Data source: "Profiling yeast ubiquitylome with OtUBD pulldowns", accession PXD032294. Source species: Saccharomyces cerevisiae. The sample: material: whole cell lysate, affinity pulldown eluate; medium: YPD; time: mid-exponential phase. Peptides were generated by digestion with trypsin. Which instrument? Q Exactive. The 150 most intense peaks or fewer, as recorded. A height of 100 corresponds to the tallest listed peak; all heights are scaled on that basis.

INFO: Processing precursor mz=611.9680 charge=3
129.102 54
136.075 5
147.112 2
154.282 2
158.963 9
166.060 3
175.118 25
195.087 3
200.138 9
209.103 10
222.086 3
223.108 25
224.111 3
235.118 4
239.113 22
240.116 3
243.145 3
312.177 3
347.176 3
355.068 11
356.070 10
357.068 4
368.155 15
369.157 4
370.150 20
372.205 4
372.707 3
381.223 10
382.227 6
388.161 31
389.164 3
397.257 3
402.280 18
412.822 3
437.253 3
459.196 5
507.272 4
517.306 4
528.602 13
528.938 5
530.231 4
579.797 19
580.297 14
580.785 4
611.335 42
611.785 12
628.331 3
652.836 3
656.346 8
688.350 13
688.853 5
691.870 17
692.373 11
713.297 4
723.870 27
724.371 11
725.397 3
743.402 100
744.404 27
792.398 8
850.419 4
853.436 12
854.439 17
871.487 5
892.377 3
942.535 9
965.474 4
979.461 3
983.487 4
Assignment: SYHAASQM[+15.9949]AKPEDVKR
Estimated confidence: near certain
Other candidates: none found
Modifications: oxidation on M8
Elemental formula: C77H124N24O26S
Bond coverage: 10 of 15
Organism: Saccharomyces cerevisiae
Neutral mass: 1832.882 Da
Residues the ladder does not order: S1-Y2, S6-M8, P11-E12, V14-K15
Assignments: 136.075 immonium Y, 175.118 y1, 200.138 int(AK), 209.103 int(HA), 223.108 a2, 224.111 a2 M+1, 347.176 int(M[+15.9949]AK), 370.150 b3-H2O, 372.205 y6^2, 388.161 b3, 389.164 b3 M+1, 402.280 y3, 459.196 b4, 517.306 y4, 528.602 y14^3, 528.938 y14^3 M+1, 530.231 b5, 628.331 y5-H2O, 652.836 y11^2, 688.350 y12^2, 688.853 y12^2 M+1, 691.870 y13-CH4SO^2, 692.373 y13-CH4SO^2 M+1, 723.870 y13^2, 724.371 y13^2 M+1, 725.397 y6-H2O, 743.402 y6, 744.404 y6 M+1, 792.398 y14^2, 871.487 y7, 942.535 y8